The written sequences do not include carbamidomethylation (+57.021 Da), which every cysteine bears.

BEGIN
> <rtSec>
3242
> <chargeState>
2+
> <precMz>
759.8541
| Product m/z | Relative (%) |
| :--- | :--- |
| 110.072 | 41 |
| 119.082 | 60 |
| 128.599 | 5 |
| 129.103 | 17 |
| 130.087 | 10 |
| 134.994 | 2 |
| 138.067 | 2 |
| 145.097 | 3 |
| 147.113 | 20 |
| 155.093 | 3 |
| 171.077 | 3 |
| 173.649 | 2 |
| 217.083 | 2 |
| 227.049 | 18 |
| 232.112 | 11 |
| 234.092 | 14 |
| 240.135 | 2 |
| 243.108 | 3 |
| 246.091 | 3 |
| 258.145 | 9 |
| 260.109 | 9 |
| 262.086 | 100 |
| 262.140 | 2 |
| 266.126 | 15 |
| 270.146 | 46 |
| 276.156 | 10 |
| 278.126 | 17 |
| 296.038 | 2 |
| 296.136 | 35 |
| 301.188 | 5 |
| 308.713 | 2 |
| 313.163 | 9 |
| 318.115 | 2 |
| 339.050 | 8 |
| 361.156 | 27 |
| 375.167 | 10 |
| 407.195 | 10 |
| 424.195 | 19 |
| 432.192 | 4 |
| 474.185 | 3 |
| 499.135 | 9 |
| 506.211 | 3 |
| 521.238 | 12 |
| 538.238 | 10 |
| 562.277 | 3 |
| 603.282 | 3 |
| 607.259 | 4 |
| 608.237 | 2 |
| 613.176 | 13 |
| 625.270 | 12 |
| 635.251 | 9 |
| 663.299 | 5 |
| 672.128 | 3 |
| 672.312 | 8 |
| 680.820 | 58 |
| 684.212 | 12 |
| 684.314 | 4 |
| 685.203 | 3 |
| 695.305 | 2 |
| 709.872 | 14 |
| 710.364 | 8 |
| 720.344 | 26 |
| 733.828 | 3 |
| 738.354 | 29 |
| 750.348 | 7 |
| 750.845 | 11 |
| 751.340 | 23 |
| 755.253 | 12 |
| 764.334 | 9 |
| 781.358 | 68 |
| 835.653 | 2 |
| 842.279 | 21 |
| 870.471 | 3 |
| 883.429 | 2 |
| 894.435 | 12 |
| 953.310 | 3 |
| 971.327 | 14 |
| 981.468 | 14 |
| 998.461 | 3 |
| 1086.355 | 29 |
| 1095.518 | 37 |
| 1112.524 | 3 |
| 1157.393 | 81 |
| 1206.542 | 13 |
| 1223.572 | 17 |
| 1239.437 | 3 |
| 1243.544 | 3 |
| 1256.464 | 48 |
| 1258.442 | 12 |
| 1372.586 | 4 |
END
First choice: SAHQNSLPYNMEK [confident, 99%]
Elemental formula: C64H99N19O22S
Calculated mass: 1517.6933 Da
Precursor error: +0.2 ppm
Intensity explained: 49%
Backbone bonds with an ion: 11 of 12
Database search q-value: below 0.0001
Protein match: Transport and Golgi organization protein 1 homolog (Mia3, Q8BI84)
Position in protein: 942-954
Protein's organism: Mus musculus
Precursor neutral mass: 1517.694 Da
Stretches of unproven order: S1-A2
Fragment assignments: [(110.072, "imm H"), (129.103, "y1-18"), (130.087, "y1-17"), (147.113, "y1"), (243.108, "int(QN)"), (246.091, "int(NM)"), (258.145, "y2-18"), (266.126, "int(HQ)"), (276.156, "y2"), (278.126, "b3-18"), (296.136, "b3"), (375.167, "int(PYN)"), (407.195, "y3"), (424.195, "b4"), (506.211, "int(PYNM)"), (521.238, "y4"), (538.238, "b5"), (603.282, "y10-18^2"), (607.259, "b6-18"), (608.237, "b6-17"), (625.270, "b6"), (635.251, "int(PYNME)"), (672.312, "y11-17^2"), (680.820, "y11^2"), (684.314, "y5"), (710.364, "a7"), (720.344, "b7-18"), (738.354, "b7"), (750.845, "prec-18^2"), (751.340, "prec-17^2"), (764.334, "y6-17"), (781.358, "y6"), (894.435, "y7"), (981.468, "y8"), (998.461, "b9"), (1095.518, "y9"), (1112.524, "b10"), (1206.542, "y10-17"), (1223.572, "y10"), (1243.544, "b11"), (1372.586, "b12")]

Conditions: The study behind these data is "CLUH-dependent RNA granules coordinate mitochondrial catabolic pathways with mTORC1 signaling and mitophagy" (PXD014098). The material is from Mus musculus. Conditions of this sample: material: primary hepatocytes; genotype: liver-specific Cluh knockout. Cleavage enzyme: trypsin. Spectra from Q Exactive, fragmentation method HCD.